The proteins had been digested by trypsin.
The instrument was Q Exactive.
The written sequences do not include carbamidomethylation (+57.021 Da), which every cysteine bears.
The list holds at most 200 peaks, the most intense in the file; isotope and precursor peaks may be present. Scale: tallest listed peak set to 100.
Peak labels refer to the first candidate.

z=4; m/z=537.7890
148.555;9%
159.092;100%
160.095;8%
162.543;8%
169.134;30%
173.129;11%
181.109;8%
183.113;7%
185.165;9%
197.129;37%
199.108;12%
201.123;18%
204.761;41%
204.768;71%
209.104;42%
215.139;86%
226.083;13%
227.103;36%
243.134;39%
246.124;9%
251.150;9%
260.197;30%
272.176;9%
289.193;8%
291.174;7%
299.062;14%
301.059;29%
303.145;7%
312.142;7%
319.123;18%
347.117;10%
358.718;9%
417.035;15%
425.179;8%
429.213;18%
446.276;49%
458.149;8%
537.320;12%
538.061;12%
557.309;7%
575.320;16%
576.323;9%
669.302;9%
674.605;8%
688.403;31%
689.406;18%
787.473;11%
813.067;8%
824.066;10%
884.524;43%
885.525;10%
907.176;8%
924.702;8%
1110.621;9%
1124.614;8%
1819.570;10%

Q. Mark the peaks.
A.
260.197,y2 +LK
446.276,y3 +W
575.320,y4 +E
688.403,y5 +I
787.473,y6 +V
884.524,y7 +P
1110.621,y9 +PE
243.134,b2 +LE
557.309,y4-H2O
215.139,a2
169.134,int PV-CO
181.109,int HA-CO
197.129,int PV
199.108,int PE-CO
209.104,int HA
227.103,int PE
251.150,int IH
319.123,int CW-CO
347.117,int CW
429.213,int IEW
159.092,immonium W
160.095,immonium W isotope
576.323,y4 isotope
689.406,y5 isotope
885.525,y7 isotope

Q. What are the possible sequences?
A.
1) LECWIHAKPEPVIEWLK | 98%

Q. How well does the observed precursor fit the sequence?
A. Theoretical m/z = 537.7882, thus error = +1.5 ppm.

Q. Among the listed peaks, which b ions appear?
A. b2.

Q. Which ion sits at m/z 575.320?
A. The peak at m/z 575.320 is assigned to y4, which represents the last 4 residues (EWLK), charge 1+.